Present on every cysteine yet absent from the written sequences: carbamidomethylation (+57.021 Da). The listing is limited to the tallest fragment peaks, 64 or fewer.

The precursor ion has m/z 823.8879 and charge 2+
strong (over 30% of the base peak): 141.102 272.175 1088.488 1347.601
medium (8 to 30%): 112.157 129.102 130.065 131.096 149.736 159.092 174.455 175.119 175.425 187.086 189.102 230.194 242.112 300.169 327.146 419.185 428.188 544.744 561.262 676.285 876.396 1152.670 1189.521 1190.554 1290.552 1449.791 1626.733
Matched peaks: 175.12 (y1 +R), 419.19 (y3 +ED), 561.26 (y5 +AA), 676.29 (y6 +D), 876.40 (y8 +SI), 1088.49 (y10 +PD), 544.74 (y10++), 1189.52 (y11 +T), 1290.55 (y12 +T), 1347.60 (y13 +G), 300.17 (b2 +IW), 272.18 (a2), 159.09 (Imm-W)
Match: IWGTTPDSIDAAEDR
Chance of being right: 99%
Formula: C70H107N19O27
Calculated mass: 1645.7584 Da
Matched intensity: 60%
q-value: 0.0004

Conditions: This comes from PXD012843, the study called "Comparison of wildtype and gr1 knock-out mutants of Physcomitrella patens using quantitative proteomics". The sample derives from Physcomitrium patens. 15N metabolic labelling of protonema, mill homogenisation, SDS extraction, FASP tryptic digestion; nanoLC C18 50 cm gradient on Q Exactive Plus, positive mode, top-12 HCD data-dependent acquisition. Digestion was done with trypsin. Acquired with HCD fragmentation.